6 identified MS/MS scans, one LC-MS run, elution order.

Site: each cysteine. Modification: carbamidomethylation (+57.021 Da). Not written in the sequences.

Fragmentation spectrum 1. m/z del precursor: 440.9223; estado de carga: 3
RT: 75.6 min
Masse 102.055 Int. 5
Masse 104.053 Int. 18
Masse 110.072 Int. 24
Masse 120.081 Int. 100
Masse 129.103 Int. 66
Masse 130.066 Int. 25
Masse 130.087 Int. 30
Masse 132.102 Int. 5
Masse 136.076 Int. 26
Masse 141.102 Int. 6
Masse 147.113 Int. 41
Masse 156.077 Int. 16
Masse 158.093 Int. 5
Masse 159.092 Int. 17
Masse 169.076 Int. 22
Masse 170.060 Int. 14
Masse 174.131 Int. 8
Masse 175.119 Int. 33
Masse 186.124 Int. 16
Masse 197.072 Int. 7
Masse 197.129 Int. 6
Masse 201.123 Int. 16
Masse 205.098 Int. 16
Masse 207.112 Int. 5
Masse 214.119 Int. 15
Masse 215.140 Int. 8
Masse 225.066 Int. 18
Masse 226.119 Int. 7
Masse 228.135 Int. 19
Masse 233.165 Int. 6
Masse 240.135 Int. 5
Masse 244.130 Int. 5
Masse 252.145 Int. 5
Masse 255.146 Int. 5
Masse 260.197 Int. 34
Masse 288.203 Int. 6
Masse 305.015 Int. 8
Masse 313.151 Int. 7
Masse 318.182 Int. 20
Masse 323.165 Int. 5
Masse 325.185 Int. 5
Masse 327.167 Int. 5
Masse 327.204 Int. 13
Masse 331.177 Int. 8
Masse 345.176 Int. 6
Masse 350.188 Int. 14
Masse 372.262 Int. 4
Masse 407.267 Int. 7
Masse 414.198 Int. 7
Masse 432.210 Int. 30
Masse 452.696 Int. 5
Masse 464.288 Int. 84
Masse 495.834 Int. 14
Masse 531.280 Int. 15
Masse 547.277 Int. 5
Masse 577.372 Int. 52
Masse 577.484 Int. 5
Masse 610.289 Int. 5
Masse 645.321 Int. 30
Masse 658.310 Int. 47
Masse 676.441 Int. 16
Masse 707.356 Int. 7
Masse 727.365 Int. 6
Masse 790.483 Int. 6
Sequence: DKSTVNVLGFLK [99%]
Matched peaks:
Masse 102.055 Int. 5 <unknown>
Masse 104.053 Int. 18 <unknown>
Masse 110.072 Int. 24 <unknown>
Masse 120.081 Int. 100 <immonium F>
Masse 129.103 Int. 66 <y1-H2O>
Masse 130.066 Int. 25 <unknown>
Masse 130.087 Int. 30 <y1-NH3>
Masse 132.102 Int. 5 <unknown>
Masse 136.076 Int. 26 <unknown>
Masse 141.102 Int. 6 <unknown>
Masse 147.113 Int. 41 <y1>
Masse 156.077 Int. 16 <unknown>
Masse 158.093 Int. 5 <unknown>
Masse 159.092 Int. 17 <unknown>
Masse 169.076 Int. 22 <unknown>
Masse 170.060 Int. 14 <unknown>
Masse 174.131 Int. 8 <unknown>
Masse 175.119 Int. 33 <unknown>
Masse 186.124 Int. 16 <internal VN-CO>
Masse 197.072 Int. 7 <unknown>
Masse 197.129 Int. 6 <unknown>
Masse 201.123 Int. 16 <internal TV>
Masse 205.098 Int. 16 <internal GF>
Masse 207.112 Int. 5 <unknown>
Masse 214.119 Int. 15 <internal VN>
Masse 215.140 Int. 8 <unknown>
Masse 225.066 Int. 18 <unknown>
Masse 226.119 Int. 7 <b2-H2O>
Masse 228.135 Int. 19 <unknown>
Masse 233.165 Int. 6 <unknown>
Masse 240.135 Int. 5 <unknown>
Masse 244.130 Int. 5 <b2>
Masse 252.145 Int. 5 <unknown>
Masse 255.146 Int. 5 <unknown>
Masse 260.197 Int. 34 <y2>
Masse 288.203 Int. 6 <unknown>
Masse 305.015 Int. 8 <unknown>
Masse 313.151 Int. 7 <b3-H2O>
Masse 318.182 Int. 20 <internal LGF>
Masse 323.165 Int. 5 <b6(2+)>
Masse 325.185 Int. 5 <unknown>
Masse 327.167 Int. 5 <unknown>
Masse 327.204 Int. 13 <internal NVL>
Masse 331.177 Int. 8 <unknown>
Masse 345.176 Int. 6 <unknown>
Masse 350.188 Int. 14 <unknown>
Masse 372.262 Int. 4 <unknown>
Masse 407.267 Int. 7 <y3>
Masse 414.198 Int. 7 <b4-H2O>
Masse 432.210 Int. 30 <b4>
Masse 452.696 Int. 5 <unknown>
Masse 464.288 Int. 84 <y4>
Masse 495.834 Int. 14 <unknown>
Masse 531.280 Int. 15 <b5>
Masse 547.277 Int. 5 <unknown>
Masse 577.372 Int. 52 <y5>
Masse 577.484 Int. 5 <unknown>
Masse 610.289 Int. 5 <unknown>
Masse 645.321 Int. 30 <b6>
Masse 658.310 Int. 47 <unknown>
Masse 676.441 Int. 16 <y6>
Masse 707.356 Int. 7 <unknown>
Masse 727.365 Int. 6 <b7-NH3>
Masse 790.483 Int. 6 <y7>

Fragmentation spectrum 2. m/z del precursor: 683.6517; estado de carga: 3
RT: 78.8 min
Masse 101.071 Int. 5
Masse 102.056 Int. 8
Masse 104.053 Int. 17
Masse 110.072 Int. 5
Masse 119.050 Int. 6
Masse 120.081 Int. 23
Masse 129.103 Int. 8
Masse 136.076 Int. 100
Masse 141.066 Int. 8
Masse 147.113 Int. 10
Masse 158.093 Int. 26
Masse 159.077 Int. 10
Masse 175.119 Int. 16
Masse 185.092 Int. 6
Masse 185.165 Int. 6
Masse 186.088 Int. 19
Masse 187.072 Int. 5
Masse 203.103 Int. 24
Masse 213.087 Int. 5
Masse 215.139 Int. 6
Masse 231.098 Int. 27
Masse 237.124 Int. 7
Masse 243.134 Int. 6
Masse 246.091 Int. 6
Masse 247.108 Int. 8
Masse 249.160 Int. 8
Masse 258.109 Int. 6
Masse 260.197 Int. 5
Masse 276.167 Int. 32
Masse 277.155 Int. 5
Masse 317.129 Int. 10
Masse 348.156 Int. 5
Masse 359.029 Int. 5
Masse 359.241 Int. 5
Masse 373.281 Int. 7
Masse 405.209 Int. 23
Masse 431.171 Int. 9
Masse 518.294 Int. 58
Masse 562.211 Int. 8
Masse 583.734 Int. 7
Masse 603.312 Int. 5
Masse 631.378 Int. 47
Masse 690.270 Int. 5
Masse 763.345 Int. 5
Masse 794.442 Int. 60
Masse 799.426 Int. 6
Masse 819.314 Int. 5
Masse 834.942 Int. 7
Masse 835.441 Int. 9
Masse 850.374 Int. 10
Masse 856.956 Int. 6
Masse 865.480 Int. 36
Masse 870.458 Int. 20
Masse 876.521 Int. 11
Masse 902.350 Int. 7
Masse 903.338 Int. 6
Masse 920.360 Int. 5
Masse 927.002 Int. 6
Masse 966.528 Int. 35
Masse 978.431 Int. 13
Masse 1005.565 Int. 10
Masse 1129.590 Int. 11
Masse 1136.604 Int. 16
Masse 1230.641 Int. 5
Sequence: NAMNMQETYTAYLIETR [99%]
Matched peaks:
Masse 101.071 Int. 5 <immonium Q>
Masse 102.056 Int. 8 <immonium E>
Masse 104.053 Int. 17 <immonium M>
Masse 110.072 Int. 5 <unknown>
Masse 119.050 Int. 6 <unknown>
Masse 120.081 Int. 23 <unknown>
Masse 129.103 Int. 8 <unknown>
Masse 136.076 Int. 100 <immonium Y>
Masse 141.066 Int. 8 <unknown>
Masse 147.113 Int. 10 <unknown>
Masse 158.093 Int. 26 <a2>
Masse 159.077 Int. 10 <unknown>
Masse 175.119 Int. 16 <y1>
Masse 185.092 Int. 6 <unknown>
Masse 185.165 Int. 6 <unknown>
Masse 186.088 Int. 19 <b2>
Masse 187.072 Int. 5 <unknown>
Masse 203.103 Int. 24 <internal ET-CO>
Masse 213.087 Int. 5 <internal ET-H2O>
Masse 215.139 Int. 6 <internal IE-CO>
Masse 231.098 Int. 27 <internal ET>
Masse 237.124 Int. 7 <unknown>
Masse 243.134 Int. 6 <internal IE>
Masse 246.091 Int. 6 <internal MN>
Masse 247.108 Int. 8 <unknown>
Masse 249.160 Int. 8 <internal YL-CO>
Masse 258.109 Int. 6 <internal QE>
Masse 260.197 Int. 5 <unknown>
Masse 276.167 Int. 32 <y2>
Masse 277.155 Int. 5 <internal YL>
Masse 317.129 Int. 10 <b3>
Masse 348.156 Int. 5 <unknown>
Masse 359.029 Int. 5 <unknown>
Masse 359.241 Int. 5 <unknown>
Masse 373.281 Int. 7 <unknown>
Masse 405.209 Int. 23 <y3>
Masse 431.171 Int. 9 <b4>
Masse 518.294 Int. 58 <y4>
Masse 562.211 Int. 8 <b5>
Masse 583.734 Int. 7 <unknown>
Masse 603.312 Int. 5 <unknown>
Masse 631.378 Int. 47 <y5>
Masse 690.270 Int. 5 <b6>
Masse 763.345 Int. 5 <unknown>
Masse 794.442 Int. 60 <y6>
Masse 799.426 Int. 6 <unknown>
Masse 819.314 Int. 5 <b7>
Masse 834.942 Int. 7 <unknown>
Masse 835.441 Int. 9 <unknown>
Masse 850.374 Int. 10 <unknown>
Masse 856.956 Int. 6 <unknown>
Masse 865.480 Int. 36 <y7>
Masse 870.458 Int. 20 <unknown>
Masse 876.521 Int. 11 <unknown>
Masse 902.350 Int. 7 <b8-H2O>
Masse 903.338 Int. 6 <b8-NH3>
Masse 920.360 Int. 5 <b8>
Masse 927.002 Int. 6 <unknown>
Masse 966.528 Int. 35 <y8>
Masse 978.431 Int. 13 <unknown>
Masse 1005.565 Int. 10 <unknown>
Masse 1129.590 Int. 11 <y9>
Masse 1136.604 Int. 16 <unknown>
Masse 1230.641 Int. 5 <y10>

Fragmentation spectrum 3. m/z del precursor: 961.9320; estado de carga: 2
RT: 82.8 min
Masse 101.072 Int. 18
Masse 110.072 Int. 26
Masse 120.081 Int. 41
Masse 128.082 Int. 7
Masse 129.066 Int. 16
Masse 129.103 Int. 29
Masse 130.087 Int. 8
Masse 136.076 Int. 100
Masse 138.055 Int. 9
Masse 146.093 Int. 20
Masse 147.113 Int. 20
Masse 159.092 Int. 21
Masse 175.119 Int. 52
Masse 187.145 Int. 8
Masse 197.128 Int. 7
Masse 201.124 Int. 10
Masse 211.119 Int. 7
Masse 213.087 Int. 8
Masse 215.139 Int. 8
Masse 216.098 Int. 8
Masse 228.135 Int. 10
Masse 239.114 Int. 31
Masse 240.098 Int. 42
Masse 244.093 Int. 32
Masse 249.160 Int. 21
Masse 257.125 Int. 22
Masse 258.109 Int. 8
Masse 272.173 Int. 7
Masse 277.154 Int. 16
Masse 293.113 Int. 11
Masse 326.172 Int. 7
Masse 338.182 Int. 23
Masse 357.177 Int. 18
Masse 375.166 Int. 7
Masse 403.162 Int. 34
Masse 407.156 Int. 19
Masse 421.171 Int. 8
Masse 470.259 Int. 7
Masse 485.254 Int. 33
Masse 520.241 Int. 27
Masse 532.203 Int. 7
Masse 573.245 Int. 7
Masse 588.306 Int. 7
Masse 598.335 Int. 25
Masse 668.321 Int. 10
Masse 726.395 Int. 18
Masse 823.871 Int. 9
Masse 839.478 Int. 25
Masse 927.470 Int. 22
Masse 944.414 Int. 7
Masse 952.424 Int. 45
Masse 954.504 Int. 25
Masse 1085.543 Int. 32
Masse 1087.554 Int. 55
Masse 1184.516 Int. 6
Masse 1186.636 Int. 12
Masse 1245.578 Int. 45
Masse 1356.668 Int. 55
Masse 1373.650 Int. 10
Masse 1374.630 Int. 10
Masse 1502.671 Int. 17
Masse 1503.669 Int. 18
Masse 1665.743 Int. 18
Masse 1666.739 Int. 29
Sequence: QQYEQCMDLQLFYR picked at isotope +1 [90%]
Matched peaks:
Masse 101.072 Int. 18 <a1>
Masse 110.072 Int. 26 <unknown>
Masse 120.081 Int. 41 <immonium F>
Masse 128.082 Int. 7 <unknown>
Masse 129.066 Int. 16 <unknown>
Masse 129.103 Int. 29 <unknown>
Masse 130.087 Int. 8 <unknown>
Masse 136.076 Int. 100 <immonium Y>
Masse 138.055 Int. 9 <unknown>
Masse 146.093 Int. 20 <unknown>
Masse 147.113 Int. 20 <unknown>
Masse 159.092 Int. 21 <unknown>
Masse 175.119 Int. 52 <y1>
Masse 187.145 Int. 8 <unknown>
Masse 197.128 Int. 7 <unknown>
Masse 201.124 Int. 10 <unknown>
Masse 211.119 Int. 7 <unknown>
Masse 213.087 Int. 8 <unknown>
Masse 215.139 Int. 8 <unknown>
Masse 216.098 Int. 8 <unknown>
Masse 228.135 Int. 10 <unknown>
Masse 239.114 Int. 31 <b2-H2O>
Masse 240.098 Int. 42 <b2-NH3>
Masse 244.093 Int. 32 <unknown>
Masse 249.160 Int. 21 <unknown>
Masse 257.125 Int. 22 <b2>
Masse 258.109 Int. 8 <internal EQ>
Masse 272.173 Int. 7 <unknown>
Masse 277.154 Int. 16 <unknown>
Masse 293.113 Int. 11 <internal YE>
Masse 326.172 Int. 7 <unknown>
Masse 338.182 Int. 23 <y2>
Masse 357.177 Int. 18 <internal DLQ>
Masse 375.166 Int. 7 <unknown>
Masse 403.162 Int. 34 <b3-NH3>
Masse 407.156 Int. 19 <unknown>
Masse 421.171 Int. 8 <internal QYE>
Masse 470.259 Int. 7 <internal DLQL>
Masse 485.254 Int. 33 <y3>
Masse 520.241 Int. 27 <unknown>
Masse 532.203 Int. 7 <b4-NH3>
Masse 573.245 Int. 7 <unknown>
Masse 588.306 Int. 7 <unknown>
Masse 598.335 Int. 25 <y4>
Masse 668.321 Int. 10 <unknown>
Masse 726.395 Int. 18 <y5>
Masse 823.871 Int. 9 <unknown>
Masse 839.478 Int. 25 <y6>
Masse 927.470 Int. 22 <unknown>
Masse 944.414 Int. 7 <unknown>
Masse 952.424 Int. 45 <prec-H2O(2+)>
Masse 954.504 Int. 25 <y7>
Masse 1085.543 Int. 32 <y8>
Masse 1087.554 Int. 55 <unknown>
Masse 1184.516 Int. 6 <unknown>
Masse 1186.636 Int. 12 <unknown>
Masse 1245.578 Int. 45 <y9>
Masse 1356.668 Int. 55 <unknown>
Masse 1373.650 Int. 10 <unknown>
Masse 1374.630 Int. 10 <unknown>
Masse 1502.671 Int. 17 <y11>
Masse 1503.669 Int. 18 <y11 M+1>
Masse 1665.743 Int. 18 <y12>
Masse 1666.739 Int. 29 <y12 M+1>

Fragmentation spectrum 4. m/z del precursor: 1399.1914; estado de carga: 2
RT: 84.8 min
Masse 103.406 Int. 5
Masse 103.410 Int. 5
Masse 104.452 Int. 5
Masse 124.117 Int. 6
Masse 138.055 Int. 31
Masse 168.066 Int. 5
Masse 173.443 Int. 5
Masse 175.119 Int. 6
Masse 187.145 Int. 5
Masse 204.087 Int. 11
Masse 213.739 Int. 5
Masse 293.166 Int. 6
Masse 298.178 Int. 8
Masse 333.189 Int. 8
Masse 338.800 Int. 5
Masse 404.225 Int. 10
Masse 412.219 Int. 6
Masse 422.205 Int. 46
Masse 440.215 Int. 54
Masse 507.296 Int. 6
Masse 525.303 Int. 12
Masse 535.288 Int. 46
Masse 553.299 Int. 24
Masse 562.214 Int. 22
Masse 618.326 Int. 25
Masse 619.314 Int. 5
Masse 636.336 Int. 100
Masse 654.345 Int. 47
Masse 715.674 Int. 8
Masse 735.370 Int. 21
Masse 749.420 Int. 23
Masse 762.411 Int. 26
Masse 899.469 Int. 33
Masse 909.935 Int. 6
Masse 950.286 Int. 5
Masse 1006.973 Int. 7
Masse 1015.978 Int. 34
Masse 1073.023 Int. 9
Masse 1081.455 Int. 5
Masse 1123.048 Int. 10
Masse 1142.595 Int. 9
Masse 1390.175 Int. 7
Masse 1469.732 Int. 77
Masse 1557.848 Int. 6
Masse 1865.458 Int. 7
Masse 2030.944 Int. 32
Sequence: (pyro)-QLNTITLPDFSDPETGSVHATSVAASR [90%]
Matched peaks:
Masse 103.406 Int. 5 <unknown>
Masse 103.410 Int. 5 <unknown>
Masse 104.452 Int. 5 <unknown>
Masse 124.117 Int. 6 <unknown>
Masse 138.055 Int. 31 <unknown>
Masse 168.066 Int. 5 <unknown>
Masse 173.443 Int. 5 <unknown>
Masse 175.119 Int. 6 <y1>
Masse 187.145 Int. 5 <unknown>
Masse 204.087 Int. 11 <unknown>
Masse 213.739 Int. 5 <unknown>
Masse 293.166 Int. 6 <unknown>
Masse 298.178 Int. 8 <unknown>
Masse 333.189 Int. 8 <y3>
Masse 338.800 Int. 5 <unknown>
Masse 404.225 Int. 10 <y4>
Masse 412.219 Int. 6 <a4>
Masse 422.205 Int. 46 <b4-H2O>
Masse 440.215 Int. 54 <b4>
Masse 507.296 Int. 6 <unknown>
Masse 525.303 Int. 12 <a5>
Masse 535.288 Int. 46 <b5-H2O>
Masse 553.299 Int. 24 <b5>
Masse 562.214 Int. 22 <internal PDFSD>
Masse 618.326 Int. 25 <unknown>
Masse 619.314 Int. 5 <unknown>
Masse 636.336 Int. 100 <b6-H2O>
Masse 654.345 Int. 47 <b6>
Masse 715.674 Int. 8 <unknown>
Masse 735.370 Int. 21 <y15(2+)>
Masse 749.420 Int. 23 <b7-H2O>
Masse 762.411 Int. 26 <y8>
Masse 899.469 Int. 33 <y9>
Masse 909.935 Int. 6 <y18(2+)>
Masse 950.286 Int. 5 <unknown>
Masse 1006.973 Int. 7 <y20-H2O(2+)>
Masse 1015.978 Int. 34 <y20(2+)>
Masse 1073.023 Int. 9 <unknown>
Masse 1081.455 Int. 5 <unknown>
Masse 1123.048 Int. 10 <y22(2+)>
Masse 1142.595 Int. 9 <y12>
Masse 1390.175 Int. 7 <prec-H2O(2+)>
Masse 1469.732 Int. 77 <y15>
Masse 1557.848 Int. 6 <unknown>
Masse 1865.458 Int. 7 <unknown>
Masse 2030.944 Int. 32 <y20>

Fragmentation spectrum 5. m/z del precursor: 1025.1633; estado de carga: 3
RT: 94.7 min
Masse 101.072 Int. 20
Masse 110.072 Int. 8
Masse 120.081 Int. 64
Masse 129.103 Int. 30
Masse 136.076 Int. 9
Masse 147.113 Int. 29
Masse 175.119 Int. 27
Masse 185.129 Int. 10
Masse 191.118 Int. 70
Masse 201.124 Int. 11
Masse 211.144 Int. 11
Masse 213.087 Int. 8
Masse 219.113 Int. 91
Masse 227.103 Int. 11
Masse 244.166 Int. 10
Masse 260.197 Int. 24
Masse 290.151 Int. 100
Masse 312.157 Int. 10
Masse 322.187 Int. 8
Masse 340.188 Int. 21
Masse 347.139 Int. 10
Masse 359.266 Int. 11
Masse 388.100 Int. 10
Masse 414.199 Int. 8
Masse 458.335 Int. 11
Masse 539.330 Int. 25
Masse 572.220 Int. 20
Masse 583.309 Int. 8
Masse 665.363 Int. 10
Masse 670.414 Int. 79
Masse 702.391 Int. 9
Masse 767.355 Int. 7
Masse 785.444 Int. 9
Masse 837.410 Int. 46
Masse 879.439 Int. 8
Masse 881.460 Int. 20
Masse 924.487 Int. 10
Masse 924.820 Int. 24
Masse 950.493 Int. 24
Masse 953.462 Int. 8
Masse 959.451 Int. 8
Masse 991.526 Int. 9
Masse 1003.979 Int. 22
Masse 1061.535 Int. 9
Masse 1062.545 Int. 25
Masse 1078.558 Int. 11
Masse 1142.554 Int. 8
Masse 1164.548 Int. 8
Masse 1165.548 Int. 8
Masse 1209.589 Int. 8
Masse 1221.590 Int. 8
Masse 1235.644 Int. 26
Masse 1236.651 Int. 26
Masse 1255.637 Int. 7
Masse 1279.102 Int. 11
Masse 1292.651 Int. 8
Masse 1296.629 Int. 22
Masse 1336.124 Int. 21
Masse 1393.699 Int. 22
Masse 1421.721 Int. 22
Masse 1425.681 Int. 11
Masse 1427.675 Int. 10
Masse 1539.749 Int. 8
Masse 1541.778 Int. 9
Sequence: AFALNDLDDYEKHFTVMNYDPDVVLK picked at isotope +1 [85%]
Matched peaks:
Masse 101.072 Int. 20 <unknown>
Masse 110.072 Int. 8 <immonium H>
Masse 120.081 Int. 64 <immonium F>
Masse 129.103 Int. 30 <y1-H2O>
Masse 136.076 Int. 9 <immonium Y>
Masse 147.113 Int. 29 <y1>
Masse 175.119 Int. 27 <unknown>
Masse 185.129 Int. 10 <internal AL>
Masse 191.118 Int. 70 <a2>
Masse 201.124 Int. 11 <internal TV>
Masse 211.144 Int. 11 <unknown>
Masse 213.087 Int. 8 <internal DP>
Masse 219.113 Int. 91 <b2>
Masse 227.103 Int. 11 <unknown>
Masse 244.166 Int. 10 <unknown>
Masse 260.197 Int. 24 <y2>
Masse 290.151 Int. 100 <b3>
Masse 312.157 Int. 10 <internal PDV>
Masse 322.187 Int. 8 <unknown>
Masse 340.188 Int. 21 <unknown>
Masse 347.139 Int. 10 <unknown>
Masse 359.266 Int. 11 <y3>
Masse 388.100 Int. 10 <unknown>
Masse 414.199 Int. 8 <internal ALND>
Masse 458.335 Int. 11 <y4>
Masse 539.330 Int. 25 <unknown>
Masse 572.220 Int. 20 <unknown>
Masse 583.309 Int. 8 <unknown>
Masse 665.363 Int. 10 <unknown>
Masse 670.414 Int. 79 <y6>
Masse 702.391 Int. 9 <unknown>
Masse 767.355 Int. 7 <unknown>
Masse 785.444 Int. 9 <y7>
Masse 837.410 Int. 46 <unknown>
Masse 879.439 Int. 8 <unknown>
Masse 881.460 Int. 20 <unknown>
Masse 924.487 Int. 10 <unknown>
Masse 924.820 Int. 24 <unknown>
Masse 950.493 Int. 24 <unknown>
Masse 953.462 Int. 8 <unknown>
Masse 959.451 Int. 8 <unknown>
Masse 991.526 Int. 9 <unknown>
Masse 1003.979 Int. 22 <unknown>
Masse 1061.535 Int. 9 <unknown>
Masse 1062.545 Int. 25 <y9>
Masse 1078.558 Int. 11 <unknown>
Masse 1142.554 Int. 8 <unknown>
Masse 1164.548 Int. 8 <y19(2+)>
Masse 1165.548 Int. 8 <unknown>
Masse 1209.589 Int. 8 <unknown>
Masse 1221.590 Int. 8 <unknown>
Masse 1235.644 Int. 26 <unknown>
Masse 1236.651 Int. 26 <unknown>
Masse 1255.637 Int. 7 <unknown>
Masse 1279.102 Int. 11 <unknown>
Masse 1292.651 Int. 8 <y11>
Masse 1296.629 Int. 22 <unknown>
Masse 1336.124 Int. 21 <unknown>
Masse 1393.699 Int. 22 <y12>
Masse 1421.721 Int. 22 <unknown>
Masse 1425.681 Int. 11 <unknown>
Masse 1427.675 Int. 10 <y24(2+)>
Masse 1539.749 Int. 8 <unknown>
Masse 1541.778 Int. 9 <unknown>

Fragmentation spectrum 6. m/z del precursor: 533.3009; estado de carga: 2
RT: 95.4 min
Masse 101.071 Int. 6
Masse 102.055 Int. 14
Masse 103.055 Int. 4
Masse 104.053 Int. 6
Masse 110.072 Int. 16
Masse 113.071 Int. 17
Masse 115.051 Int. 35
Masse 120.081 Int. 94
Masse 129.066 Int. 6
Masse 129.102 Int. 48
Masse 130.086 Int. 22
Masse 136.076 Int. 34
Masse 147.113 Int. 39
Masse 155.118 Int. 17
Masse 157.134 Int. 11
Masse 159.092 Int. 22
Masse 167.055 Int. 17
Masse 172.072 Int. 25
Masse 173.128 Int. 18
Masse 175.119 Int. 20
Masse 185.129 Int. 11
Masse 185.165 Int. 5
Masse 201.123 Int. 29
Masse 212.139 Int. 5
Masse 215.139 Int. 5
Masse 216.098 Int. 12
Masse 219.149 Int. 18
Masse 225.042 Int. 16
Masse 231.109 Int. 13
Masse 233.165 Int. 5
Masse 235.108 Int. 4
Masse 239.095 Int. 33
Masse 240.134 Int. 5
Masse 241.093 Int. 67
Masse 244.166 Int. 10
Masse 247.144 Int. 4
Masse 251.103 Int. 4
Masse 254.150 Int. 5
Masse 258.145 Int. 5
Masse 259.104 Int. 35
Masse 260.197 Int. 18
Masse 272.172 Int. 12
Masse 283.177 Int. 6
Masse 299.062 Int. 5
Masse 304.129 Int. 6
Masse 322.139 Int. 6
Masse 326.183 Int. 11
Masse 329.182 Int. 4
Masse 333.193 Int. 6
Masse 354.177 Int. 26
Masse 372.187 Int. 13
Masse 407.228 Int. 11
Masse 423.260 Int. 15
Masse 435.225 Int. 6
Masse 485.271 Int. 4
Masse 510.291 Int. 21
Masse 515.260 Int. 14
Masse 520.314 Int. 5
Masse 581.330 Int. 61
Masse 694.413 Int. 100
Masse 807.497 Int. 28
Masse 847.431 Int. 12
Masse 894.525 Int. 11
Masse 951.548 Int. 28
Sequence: (carb)-AGSILASYLK [99%]
Matched peaks:
Masse 101.071 Int. 6 <unknown>
Masse 102.055 Int. 14 <unknown>
Masse 103.055 Int. 4 <unknown>
Masse 104.053 Int. 6 <unknown>
Masse 110.072 Int. 16 <unknown>
Masse 113.071 Int. 17 <unknown>
Masse 115.051 Int. 35 <b1>
Masse 120.081 Int. 94 <unknown>
Masse 129.066 Int. 6 <unknown>
Masse 129.102 Int. 48 <y1-H2O>
Masse 130.086 Int. 22 <y1-NH3>
Masse 136.076 Int. 34 <immonium Y>
Masse 147.113 Int. 39 <y1>
Masse 155.118 Int. 17 <unknown>
Masse 157.134 Int. 11 <internal LA-CO>
Masse 159.092 Int. 22 <unknown>
Masse 167.055 Int. 17 <unknown>
Masse 172.072 Int. 25 <b2>
Masse 173.128 Int. 18 <internal SI-CO>
Masse 175.119 Int. 20 <unknown>
Masse 185.129 Int. 11 <internal LA>
Masse 185.165 Int. 5 <unknown>
Masse 201.123 Int. 29 <internal SI>
Masse 212.139 Int. 5 <unknown>
Masse 215.139 Int. 5 <unknown>
Masse 216.098 Int. 12 <unknown>
Masse 219.149 Int. 18 <unknown>
Masse 225.042 Int. 16 <unknown>
Masse 231.109 Int. 13 <a3>
Masse 233.165 Int. 5 <unknown>
Masse 235.108 Int. 4 <unknown>
Masse 239.095 Int. 33 <unknown>
Masse 240.134 Int. 5 <internal GSI-H2O>
Masse 241.093 Int. 67 <b3-H2O>
Masse 244.166 Int. 10 <unknown>
Masse 247.144 Int. 4 <unknown>
Masse 251.103 Int. 4 <internal SY>
Masse 254.150 Int. 5 <unknown>
Masse 258.145 Int. 5 <internal GSI>
Masse 259.104 Int. 35 <b3>
Masse 260.197 Int. 18 <y2>
Masse 272.172 Int. 12 <unknown>
Masse 283.177 Int. 6 <unknown>
Masse 299.062 Int. 5 <unknown>
Masse 304.129 Int. 6 <internal ASY-H2O>
Masse 322.139 Int. 6 <internal ASY>
Masse 326.183 Int. 11 <unknown>
Masse 329.182 Int. 4 <unknown>
Masse 333.193 Int. 6 <unknown>
Masse 354.177 Int. 26 <b4-H2O>
Masse 372.187 Int. 13 <b4>
Masse 407.228 Int. 11 <unknown>
Masse 423.260 Int. 15 <y3>
Masse 435.225 Int. 6 <internal LASY>
Masse 485.271 Int. 4 <b5>
Masse 510.291 Int. 21 <y4>
Masse 515.260 Int. 14 <unknown>
Masse 520.314 Int. 5 <unknown>
Masse 581.330 Int. 61 <y5>
Masse 694.413 Int. 100 <y6>
Masse 807.497 Int. 28 <y7>
Masse 847.431 Int. 12 <unknown>
Masse 894.525 Int. 11 <y8>
Masse 951.548 Int. 28 <y9>

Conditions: Sample from Homo sapiens. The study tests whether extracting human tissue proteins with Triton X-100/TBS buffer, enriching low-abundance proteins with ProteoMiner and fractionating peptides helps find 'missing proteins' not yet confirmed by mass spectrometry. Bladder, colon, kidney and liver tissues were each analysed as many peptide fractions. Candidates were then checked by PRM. Recorded for this sample: material: kidney tissue; method: LC-MS/MS, Q Exactive HF. Protease: trypsin. Fragmentation used: HCD.